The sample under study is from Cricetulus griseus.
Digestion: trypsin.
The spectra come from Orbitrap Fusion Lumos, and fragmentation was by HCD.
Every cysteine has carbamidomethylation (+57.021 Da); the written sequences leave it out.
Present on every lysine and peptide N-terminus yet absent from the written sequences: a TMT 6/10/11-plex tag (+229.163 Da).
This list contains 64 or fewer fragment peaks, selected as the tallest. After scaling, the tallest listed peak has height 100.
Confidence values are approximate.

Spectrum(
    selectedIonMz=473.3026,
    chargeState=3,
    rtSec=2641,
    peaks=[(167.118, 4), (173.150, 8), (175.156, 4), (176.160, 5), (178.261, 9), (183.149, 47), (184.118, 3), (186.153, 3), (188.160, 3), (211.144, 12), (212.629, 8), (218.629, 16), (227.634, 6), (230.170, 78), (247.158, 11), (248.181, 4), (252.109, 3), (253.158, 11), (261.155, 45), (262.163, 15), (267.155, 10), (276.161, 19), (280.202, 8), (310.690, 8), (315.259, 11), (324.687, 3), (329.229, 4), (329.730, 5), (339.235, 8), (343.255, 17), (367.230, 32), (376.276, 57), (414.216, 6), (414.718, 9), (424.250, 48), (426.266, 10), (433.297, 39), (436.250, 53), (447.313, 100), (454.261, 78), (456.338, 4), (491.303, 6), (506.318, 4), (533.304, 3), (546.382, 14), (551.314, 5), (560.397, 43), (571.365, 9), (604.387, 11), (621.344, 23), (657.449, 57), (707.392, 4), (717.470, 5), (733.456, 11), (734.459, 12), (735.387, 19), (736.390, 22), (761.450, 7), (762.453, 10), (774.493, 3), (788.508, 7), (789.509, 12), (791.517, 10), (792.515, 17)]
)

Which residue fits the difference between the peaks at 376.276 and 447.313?
Gap of 71.037 observed, consistent with residue mass 71.037 for alanine (A).

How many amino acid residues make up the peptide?
Its length is 9 residues.

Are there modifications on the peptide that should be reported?
Modifications to report: none.

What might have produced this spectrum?
HSPPIPLAK
Probability: 99%
Competing matches: none

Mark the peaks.
PI-CO internal (183.149); b1++ (184.118); PI internal (211.144); b2-H2O++ (218.629); b2++ (227.634); intact tag (230.170); b3-H2O++ (267.155); b3++ (276.161); b4++ (324.687); y4++ (329.229); a1 (339.235); b1 (367.230); y1 (376.276); a2 (426.266); b2-H2O (436.250); y2 (447.313); b2 (454.261); b3-H2O (533.304); b3 (551.314); y3 (560.397); y4 (657.449); a5 (733.456); b5 (761.450)